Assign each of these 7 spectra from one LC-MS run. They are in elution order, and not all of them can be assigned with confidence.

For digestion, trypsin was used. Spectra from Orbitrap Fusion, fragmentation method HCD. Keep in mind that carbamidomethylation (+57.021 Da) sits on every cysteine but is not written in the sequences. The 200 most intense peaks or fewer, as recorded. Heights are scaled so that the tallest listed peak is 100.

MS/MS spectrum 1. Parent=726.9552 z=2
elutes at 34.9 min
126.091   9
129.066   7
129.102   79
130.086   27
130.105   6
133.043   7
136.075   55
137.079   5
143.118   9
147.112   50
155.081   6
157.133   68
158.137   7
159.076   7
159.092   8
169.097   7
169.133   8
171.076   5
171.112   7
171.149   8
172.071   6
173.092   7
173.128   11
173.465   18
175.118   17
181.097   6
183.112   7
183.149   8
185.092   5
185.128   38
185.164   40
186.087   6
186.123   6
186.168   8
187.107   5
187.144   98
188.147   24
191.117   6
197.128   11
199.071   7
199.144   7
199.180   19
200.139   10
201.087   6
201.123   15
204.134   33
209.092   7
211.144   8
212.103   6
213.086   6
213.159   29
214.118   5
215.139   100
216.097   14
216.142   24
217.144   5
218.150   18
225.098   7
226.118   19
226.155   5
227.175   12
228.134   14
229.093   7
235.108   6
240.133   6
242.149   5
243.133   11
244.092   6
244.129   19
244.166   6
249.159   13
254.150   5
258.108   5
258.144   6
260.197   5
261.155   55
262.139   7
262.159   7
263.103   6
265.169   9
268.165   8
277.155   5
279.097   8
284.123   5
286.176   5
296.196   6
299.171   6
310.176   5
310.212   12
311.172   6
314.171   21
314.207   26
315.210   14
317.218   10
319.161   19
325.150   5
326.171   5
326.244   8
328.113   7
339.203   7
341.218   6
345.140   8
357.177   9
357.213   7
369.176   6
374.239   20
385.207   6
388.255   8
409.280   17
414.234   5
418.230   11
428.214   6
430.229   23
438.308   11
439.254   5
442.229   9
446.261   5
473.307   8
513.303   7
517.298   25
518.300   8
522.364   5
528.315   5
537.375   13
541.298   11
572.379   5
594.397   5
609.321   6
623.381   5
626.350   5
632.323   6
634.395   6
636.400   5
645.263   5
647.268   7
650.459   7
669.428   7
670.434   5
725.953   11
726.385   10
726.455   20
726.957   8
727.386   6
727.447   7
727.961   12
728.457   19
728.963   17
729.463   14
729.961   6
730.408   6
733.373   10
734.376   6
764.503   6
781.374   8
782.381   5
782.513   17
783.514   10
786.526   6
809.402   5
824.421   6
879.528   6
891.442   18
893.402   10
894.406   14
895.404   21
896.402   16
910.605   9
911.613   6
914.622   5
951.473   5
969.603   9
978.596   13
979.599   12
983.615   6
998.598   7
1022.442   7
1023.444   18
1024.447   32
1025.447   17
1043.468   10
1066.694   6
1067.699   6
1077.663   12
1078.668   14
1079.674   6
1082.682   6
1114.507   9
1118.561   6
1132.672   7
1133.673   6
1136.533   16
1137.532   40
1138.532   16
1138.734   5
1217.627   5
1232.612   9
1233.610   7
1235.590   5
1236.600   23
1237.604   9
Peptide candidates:
* ALEAGVKPIVVINK as its M+2 isotope (99%)
Modified residues: none; Calculated mass: 1449.8919 Da; Cleavages seen: 11 of 13; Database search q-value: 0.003; Stretches of unproven order: A1-L2, P8-I9
Marked peaks: 129.10 y1-H2O, 130.09 y1-NH3, 130.11 y1-H2O 13C, 147.11 y1, 157.13 a2, 158.14 a2 13C, 185.13 b2, 228.13 AGV internal, 244.13 y2-NH3, 258.11 EAG internal, 261.16 y2, 262.16 y2 13C, 286.18 a3, 310.21 PIV internal, 314.17 b3, 357.18 EAGV internal, 357.21 y3-NH3, 374.24 y3, 385.21 b4, 409.28 PIVV internal, 414.23 a5, 438.31 VKPI internal, 442.23 b5, 473.31 y4, 513.30 a6, 522.36 PIVVI internal, 541.30 b6, 572.38 y5, 725.95 precursor++, 726.46 precursor++ 13C, 726.96 precursor++ 13C2, 782.51 y7, 783.51 y7 13C, 879.53 b9, 910.61 y8, 911.61 y8 13C, 978.60 b10, 979.60 b10 13C, 1066.69 y10, 1067.70 y10 13C, 1077.66 b11, 1078.67 b11 13C, 1079.67 b11 13C2

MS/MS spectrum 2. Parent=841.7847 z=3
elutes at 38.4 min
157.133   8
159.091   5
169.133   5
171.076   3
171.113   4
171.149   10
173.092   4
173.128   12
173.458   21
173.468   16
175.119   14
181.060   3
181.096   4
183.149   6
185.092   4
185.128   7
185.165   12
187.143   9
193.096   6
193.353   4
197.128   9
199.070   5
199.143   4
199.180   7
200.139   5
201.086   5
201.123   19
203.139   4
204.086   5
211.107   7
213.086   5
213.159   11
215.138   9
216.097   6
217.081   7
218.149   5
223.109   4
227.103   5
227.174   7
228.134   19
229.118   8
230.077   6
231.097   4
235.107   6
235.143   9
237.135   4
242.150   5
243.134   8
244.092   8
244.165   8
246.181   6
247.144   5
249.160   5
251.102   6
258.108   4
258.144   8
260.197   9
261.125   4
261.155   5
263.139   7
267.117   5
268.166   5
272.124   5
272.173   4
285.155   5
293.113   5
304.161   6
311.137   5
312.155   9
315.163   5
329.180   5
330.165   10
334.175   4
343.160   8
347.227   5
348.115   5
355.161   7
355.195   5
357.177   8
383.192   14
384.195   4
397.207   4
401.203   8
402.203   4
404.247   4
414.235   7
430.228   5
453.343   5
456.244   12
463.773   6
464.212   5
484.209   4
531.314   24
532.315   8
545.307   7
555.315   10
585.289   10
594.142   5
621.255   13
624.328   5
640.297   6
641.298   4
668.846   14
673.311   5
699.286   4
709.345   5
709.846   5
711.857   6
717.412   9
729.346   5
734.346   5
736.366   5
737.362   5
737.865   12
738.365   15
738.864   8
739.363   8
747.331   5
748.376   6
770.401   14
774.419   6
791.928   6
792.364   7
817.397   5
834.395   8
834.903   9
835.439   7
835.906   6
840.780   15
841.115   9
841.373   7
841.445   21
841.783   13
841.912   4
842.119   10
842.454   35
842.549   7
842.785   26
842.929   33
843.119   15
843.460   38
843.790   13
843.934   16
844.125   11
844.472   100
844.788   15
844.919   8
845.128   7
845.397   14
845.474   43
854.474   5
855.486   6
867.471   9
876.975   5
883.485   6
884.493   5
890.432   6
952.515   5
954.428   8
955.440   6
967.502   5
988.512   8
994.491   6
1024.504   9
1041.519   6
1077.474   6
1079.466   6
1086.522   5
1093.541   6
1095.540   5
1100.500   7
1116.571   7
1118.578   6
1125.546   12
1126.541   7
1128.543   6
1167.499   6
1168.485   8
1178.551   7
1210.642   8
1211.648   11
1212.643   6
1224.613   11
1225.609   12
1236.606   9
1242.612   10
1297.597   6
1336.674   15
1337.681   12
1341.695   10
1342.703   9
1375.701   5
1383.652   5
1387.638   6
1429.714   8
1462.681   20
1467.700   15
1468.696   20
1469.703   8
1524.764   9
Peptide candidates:
* KVADADAVLISTPEQQHSVPSSLK as its M+3 isotope (90%)
Modified residues: none; Calculated mass: 2519.3231 Da; Cleavages seen: 10 of 23; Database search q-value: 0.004; Stretches of unproven order: K1-D4, A5-V8, S11-T12, P13-Q16, S18-V19, P20-S21, L23-K24
Marked peaks: 260.20 y2, 347.23 y3, 397.21 b4-NH3, 414.24 b4, 531.31 y5, 532.32 y5 13C, 668.85 y12++, 717.41 y7, 770.40 b8, 840.78 precursor+++, 841.12 precursor+++ 13C, 841.45 precursor+++ 13C2, 841.78 precursor+++ 13C3, 854.47 y8, 883.49 b9, 884.49 b9 13C, 952.52 y18-NH3++, 1336.67 y12, 1337.68 y12 13C, 1524.76 y14

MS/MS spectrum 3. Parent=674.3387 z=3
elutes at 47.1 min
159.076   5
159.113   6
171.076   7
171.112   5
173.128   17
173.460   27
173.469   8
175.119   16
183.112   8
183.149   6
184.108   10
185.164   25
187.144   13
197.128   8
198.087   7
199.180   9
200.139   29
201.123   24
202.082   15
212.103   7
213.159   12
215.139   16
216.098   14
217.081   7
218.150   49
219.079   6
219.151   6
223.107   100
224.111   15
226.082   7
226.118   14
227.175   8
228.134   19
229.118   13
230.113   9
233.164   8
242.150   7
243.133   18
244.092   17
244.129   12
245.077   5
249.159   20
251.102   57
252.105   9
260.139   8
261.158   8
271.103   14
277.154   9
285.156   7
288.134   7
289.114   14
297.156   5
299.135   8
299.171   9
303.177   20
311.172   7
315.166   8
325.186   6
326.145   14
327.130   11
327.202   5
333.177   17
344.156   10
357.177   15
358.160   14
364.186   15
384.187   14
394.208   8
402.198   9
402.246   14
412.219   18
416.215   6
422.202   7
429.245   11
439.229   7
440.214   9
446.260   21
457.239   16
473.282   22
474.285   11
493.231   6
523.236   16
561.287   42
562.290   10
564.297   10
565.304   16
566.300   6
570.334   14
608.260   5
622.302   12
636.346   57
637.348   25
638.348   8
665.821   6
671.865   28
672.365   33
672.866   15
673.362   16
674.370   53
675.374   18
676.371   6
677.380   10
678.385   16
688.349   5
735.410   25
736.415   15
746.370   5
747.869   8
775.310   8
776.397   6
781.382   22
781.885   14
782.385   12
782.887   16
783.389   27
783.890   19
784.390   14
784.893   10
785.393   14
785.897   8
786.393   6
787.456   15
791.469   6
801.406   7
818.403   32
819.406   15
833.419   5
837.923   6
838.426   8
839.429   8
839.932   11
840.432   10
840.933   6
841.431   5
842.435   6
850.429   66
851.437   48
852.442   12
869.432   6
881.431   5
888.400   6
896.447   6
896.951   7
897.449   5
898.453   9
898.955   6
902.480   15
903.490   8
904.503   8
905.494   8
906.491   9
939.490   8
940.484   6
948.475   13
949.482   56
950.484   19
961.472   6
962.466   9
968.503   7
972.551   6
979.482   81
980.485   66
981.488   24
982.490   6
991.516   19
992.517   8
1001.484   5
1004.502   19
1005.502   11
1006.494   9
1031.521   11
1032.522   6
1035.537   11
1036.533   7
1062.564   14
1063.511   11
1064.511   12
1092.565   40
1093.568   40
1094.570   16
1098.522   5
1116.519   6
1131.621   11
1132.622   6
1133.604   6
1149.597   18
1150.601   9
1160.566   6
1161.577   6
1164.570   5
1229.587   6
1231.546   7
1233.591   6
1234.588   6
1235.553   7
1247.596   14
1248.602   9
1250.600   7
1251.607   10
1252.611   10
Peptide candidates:
* AGTNIADKSEEDLIDLDAK as its M+3 isotope (99%)
Modified residues: none; Calculated mass: 2016.9851 Da; Cleavages seen: 13 of 18; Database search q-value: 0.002; Stretches of unproven order: A1-T3, A6-D7, A18-K19
Marked peaks: 200.14 y2-H2O, 201.12 y2-NH3, 212.10 b3-H2O, 218.15 y2, 219.15 y2 13C, 230.11 b3, 315.17 y3-H2O, 326.15 b4-H2O, 327.13 b4-NH3, 333.18 y3, 344.16 b4, 429.25 a5, 439.23 b5-H2O, 440.21 b5-NH3, 446.26 y4, 457.24 b5, 561.29 y5, 562.29 y5 13C, 688.35 y12++, 781.38 y14++, 781.89 y14++ 13C, 782.39 y14++ 13C2, 782.89 y14++ 13C3, 787.46 y7, 837.92 y15++, 838.43 y15++ 13C, 902.48 y8, 903.49 y8 13C, 1031.52 y9, 1032.52 y9 13C, 1116.52 b11, 1160.57 y10, 1161.58 y10 13C, 1229.59 y11-H2O, 1231.55 b12, 1247.60 y11, 1248.60 y11 13C

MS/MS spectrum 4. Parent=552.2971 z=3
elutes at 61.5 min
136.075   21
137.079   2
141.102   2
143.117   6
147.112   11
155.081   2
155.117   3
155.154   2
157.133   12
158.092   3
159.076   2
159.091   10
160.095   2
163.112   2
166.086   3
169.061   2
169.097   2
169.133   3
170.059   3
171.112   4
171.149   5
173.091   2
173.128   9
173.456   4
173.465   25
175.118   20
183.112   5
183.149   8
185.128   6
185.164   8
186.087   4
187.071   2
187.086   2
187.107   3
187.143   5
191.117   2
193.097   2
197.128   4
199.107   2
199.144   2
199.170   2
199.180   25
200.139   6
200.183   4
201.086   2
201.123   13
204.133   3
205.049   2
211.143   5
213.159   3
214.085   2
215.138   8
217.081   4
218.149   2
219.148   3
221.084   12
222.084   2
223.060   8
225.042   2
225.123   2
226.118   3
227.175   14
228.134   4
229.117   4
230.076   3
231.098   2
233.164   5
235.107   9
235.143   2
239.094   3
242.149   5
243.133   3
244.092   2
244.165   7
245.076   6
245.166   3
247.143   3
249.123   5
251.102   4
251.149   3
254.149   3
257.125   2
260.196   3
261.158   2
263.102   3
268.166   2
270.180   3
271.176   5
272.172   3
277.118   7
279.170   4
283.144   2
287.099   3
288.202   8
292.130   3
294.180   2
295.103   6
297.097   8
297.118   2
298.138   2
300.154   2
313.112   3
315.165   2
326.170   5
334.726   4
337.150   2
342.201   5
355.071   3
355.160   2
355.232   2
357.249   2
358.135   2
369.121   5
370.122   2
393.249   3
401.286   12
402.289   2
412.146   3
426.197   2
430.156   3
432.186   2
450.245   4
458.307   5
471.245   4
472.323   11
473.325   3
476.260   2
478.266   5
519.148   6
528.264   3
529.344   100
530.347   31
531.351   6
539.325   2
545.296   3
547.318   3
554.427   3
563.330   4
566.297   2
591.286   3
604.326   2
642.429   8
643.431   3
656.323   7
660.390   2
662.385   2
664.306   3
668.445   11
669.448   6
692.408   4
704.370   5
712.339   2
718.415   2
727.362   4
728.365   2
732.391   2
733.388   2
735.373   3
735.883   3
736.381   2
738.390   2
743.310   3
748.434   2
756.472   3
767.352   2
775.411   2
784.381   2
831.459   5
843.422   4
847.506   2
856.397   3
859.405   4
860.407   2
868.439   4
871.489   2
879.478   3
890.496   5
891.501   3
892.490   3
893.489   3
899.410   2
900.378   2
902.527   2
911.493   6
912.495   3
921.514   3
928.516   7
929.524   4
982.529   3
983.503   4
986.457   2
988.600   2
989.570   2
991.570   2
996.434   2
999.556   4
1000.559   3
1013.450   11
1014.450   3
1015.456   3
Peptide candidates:
* LLDQ(deam)GQAGDNIGALLR (95%)
Modified residues: deamidation on Q4; Calculated mass: 1653.8686 Da; Mass error: +0.5 ppm; Cleavages seen: 14 of 15; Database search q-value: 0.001; Stretches of unproven order: none
Marked peaks: 158.09 y1-NH3, 175.12 y1, 199.18 a2, 200.18 a2 13C, 227.18 b2, 242.15 IGA internal, 244.09 AGD internal, 257.13 GQA internal, 271.18 y2-NH3, 287.10 GDN internal, 288.20 y2, 342.20 b3, 355.23 IGAL internal, 358.14 AGDN internal, 401.29 y3, 402.29 y3 13C, 430.16 DQ(deam)GQ internal, 471.25 b4, 472.32 y4, 473.33 y4 13C, 528.26 b5, 529.34 y5, 530.35 y5 13C, 531.35 y5 13C2, 642.43 y6, 643.43 y6 13C, 656.32 b6, 727.36 b7, 728.37 b7 13C, 756.47 y7, 767.35 b8-NH3, 784.38 b8, 871.49 y8, 899.41 b9, 911.49 y9-NH3, 912.50 y9-NH3 13C, 928.52 y9, 929.52 y9 13C, 982.53 y10-NH3, 999.56 y10, 1000.56 y10 13C, 1013.45 b10, 1014.45 b10 13C, 1015.46 b10 13C2

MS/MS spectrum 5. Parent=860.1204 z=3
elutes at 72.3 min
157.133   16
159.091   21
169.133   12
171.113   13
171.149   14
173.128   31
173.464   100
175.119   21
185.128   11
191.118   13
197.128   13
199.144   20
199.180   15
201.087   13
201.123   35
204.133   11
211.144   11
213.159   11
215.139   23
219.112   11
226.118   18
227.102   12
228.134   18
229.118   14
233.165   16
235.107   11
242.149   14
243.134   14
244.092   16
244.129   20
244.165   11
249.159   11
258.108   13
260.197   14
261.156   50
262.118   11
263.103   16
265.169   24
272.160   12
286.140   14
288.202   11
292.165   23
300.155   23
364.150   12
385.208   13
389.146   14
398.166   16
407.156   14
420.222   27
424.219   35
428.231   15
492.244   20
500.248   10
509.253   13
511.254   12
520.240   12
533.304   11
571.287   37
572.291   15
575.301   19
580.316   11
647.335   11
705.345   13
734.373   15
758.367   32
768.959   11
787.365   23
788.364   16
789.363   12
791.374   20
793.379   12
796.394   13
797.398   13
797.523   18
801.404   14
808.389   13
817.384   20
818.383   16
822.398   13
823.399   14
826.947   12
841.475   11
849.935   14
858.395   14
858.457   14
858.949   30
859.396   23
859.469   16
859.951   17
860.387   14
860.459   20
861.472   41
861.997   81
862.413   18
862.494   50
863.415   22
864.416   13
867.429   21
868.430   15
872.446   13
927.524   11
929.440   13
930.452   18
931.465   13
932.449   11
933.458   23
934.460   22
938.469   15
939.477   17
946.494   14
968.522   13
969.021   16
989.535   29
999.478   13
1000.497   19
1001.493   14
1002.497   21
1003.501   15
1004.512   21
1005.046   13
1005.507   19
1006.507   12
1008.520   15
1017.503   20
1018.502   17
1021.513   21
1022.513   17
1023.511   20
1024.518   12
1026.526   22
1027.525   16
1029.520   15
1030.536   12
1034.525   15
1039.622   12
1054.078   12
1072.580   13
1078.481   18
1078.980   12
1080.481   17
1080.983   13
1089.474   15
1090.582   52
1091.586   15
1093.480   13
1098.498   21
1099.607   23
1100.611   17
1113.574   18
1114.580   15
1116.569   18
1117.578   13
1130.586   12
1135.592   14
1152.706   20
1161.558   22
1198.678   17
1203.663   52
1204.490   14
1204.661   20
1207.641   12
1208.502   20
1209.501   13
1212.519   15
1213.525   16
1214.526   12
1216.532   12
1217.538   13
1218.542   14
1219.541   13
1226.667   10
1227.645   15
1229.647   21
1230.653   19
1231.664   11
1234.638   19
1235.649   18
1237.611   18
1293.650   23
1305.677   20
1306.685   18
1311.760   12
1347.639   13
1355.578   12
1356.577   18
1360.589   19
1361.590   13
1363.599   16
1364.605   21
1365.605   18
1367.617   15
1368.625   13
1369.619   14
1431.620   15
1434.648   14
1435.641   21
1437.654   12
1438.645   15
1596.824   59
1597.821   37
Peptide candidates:
* LGFTVVPKALMCGSVSLHTM(ox)WAR as its M+1 isotope (40%)
Marked peaks: 159.09 imm(W), 171.11 b2, 175.12 y1, 500.25 y8-H2O++, 509.25 y8++, 817.38 y6, 818.38 y6 13C, 932.45 y16++, 999.48 y8-H2O, 1017.50 y8, 1018.50 y8 13C, 1021.51 y18-H2O++, 1030.54 y18++, 1116.57 y9, 1117.58 y9 13C, 1130.59 y20++

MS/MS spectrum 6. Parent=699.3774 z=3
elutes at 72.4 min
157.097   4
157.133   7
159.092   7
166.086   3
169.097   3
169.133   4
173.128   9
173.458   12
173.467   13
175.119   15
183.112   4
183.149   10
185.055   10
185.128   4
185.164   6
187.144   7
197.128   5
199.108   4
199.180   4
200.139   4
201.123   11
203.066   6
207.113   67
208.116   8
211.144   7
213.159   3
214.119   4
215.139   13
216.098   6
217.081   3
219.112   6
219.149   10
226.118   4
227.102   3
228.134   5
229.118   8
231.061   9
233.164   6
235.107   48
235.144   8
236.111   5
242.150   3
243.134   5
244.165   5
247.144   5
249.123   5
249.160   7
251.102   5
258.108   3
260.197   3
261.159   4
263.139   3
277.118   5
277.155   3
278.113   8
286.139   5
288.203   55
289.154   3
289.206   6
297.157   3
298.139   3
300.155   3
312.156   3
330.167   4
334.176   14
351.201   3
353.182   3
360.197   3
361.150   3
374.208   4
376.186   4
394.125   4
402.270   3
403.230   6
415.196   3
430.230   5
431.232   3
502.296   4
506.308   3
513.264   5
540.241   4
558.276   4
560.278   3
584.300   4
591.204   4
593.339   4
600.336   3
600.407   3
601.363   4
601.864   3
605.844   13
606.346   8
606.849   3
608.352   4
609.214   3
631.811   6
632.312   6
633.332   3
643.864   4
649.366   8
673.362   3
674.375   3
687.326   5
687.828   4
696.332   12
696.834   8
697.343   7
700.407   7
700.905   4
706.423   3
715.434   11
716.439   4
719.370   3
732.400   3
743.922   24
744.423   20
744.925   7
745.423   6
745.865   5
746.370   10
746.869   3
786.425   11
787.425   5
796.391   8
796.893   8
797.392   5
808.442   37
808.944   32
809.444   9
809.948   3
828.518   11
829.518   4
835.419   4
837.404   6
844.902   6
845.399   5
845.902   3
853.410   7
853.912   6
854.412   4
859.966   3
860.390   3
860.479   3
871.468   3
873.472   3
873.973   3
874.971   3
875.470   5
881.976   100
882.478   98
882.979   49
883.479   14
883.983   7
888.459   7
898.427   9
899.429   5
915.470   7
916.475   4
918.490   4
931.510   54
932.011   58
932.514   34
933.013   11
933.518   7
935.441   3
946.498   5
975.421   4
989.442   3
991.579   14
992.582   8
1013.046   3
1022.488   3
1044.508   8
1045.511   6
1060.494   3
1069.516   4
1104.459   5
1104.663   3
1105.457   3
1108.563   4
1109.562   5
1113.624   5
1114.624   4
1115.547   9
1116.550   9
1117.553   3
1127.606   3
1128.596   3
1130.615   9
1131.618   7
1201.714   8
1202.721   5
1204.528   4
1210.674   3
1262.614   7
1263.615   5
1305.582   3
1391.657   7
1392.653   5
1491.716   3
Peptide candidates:
* AYVFESLRPTPE(me)LSFAVR (30%)
Marked peaks: 175.12 y1, 207.11 a2, 208.12 a2 13C, 235.11 b2, 236.11 b2 13C, 312.16 ESL-H2O internal, 330.17 ESL internal, 334.18 b3, 376.19 VFE internal, 643.86 y11++, 743.92 y13++, 744.42 y13++ 13C, 744.93 y13++ 13C2, 745.42 y13++ 13C3, 808.44 y14++, 808.94 y14++ 13C, 809.44 y14++ 13C2, 809.95 y14++ 13C3, 881.98 y15++, 882.48 y15++ 13C, 882.98 y15++ 13C2, 883.48 y15++ 13C3, 931.51 y16++, 932.01 y16++ 13C, 932.51 y16++ 13C2, 933.01 y16++ 13C3, 1013.05 y17++, 1130.62 y10, 1131.62 y10 13C

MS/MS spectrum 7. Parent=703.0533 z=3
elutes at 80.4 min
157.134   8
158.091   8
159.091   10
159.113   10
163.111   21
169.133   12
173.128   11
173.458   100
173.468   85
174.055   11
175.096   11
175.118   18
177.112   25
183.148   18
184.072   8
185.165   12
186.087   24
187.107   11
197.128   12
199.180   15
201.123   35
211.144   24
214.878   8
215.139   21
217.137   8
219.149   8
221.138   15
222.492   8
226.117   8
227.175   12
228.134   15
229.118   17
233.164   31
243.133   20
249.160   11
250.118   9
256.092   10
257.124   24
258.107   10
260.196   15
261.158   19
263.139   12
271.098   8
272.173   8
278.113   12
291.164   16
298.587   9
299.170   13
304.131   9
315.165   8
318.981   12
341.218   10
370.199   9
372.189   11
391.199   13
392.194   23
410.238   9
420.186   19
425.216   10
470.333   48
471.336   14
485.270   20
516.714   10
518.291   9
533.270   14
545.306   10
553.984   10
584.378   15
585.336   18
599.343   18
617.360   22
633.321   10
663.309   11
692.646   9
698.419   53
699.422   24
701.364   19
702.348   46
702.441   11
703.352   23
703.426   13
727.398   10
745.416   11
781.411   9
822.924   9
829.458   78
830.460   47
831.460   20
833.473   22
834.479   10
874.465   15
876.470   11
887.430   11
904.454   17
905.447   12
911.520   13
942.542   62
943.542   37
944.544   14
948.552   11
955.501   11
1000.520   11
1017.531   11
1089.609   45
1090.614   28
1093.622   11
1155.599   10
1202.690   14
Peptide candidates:
* AANYLSVGQLFLMNNPLLK as its M+1 isotope (99%)
Modified residues: none; Calculated mass: 2105.1343 Da; Cleavages seen: 11 of 18; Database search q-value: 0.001; Stretches of unproven order: A1-N3, S6-Q9, P16-L17, L18-K19
Marked peaks: 257.12 b3, 260.20 y2, 299.17 GQL internal, 372.19 SVGQ internal, 391.20 NYL internal, 392.19 a4, 420.19 b4, 470.33 y4, 471.34 y4 13C, 533.27 b5, 545.31 y9++, 584.38 y5, 698.42 y6, 699.42 y6 13C, 701.36 b7-H2O, 829.46 y7, 830.46 y7 13C, 831.46 y7 13C2, 887.43 b9-NH3, 904.45 b9, 942.54 y8, 943.54 y8 13C, 944.54 y8 13C2, 1017.53 b10, 1089.61 y9, 1090.61 y9 13C, 1202.69 y10